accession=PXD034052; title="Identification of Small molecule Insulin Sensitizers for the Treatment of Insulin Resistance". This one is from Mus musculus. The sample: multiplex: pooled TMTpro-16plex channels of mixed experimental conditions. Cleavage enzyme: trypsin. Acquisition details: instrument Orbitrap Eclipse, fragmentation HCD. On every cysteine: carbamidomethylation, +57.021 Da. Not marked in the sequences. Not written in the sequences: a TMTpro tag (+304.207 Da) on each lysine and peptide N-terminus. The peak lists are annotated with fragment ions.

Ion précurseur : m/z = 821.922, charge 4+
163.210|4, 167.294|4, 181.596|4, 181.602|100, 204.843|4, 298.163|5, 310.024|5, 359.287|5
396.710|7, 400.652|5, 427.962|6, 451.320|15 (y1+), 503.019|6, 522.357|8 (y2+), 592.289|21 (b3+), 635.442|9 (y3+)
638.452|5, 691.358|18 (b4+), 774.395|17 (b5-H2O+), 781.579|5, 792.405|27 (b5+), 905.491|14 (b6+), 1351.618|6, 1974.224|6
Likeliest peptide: DGDVTITNDGATILSMM(ox)DVDHQIAK [tentative, 45%]; or DGDVTITNDGATILSM(ox)MDVDHQIAK [tentative, 40%]
From protein: T-complex protein 1 subunit epsilon (Cct5, P80316) | Residues: 65-89 | Species: Mus musculus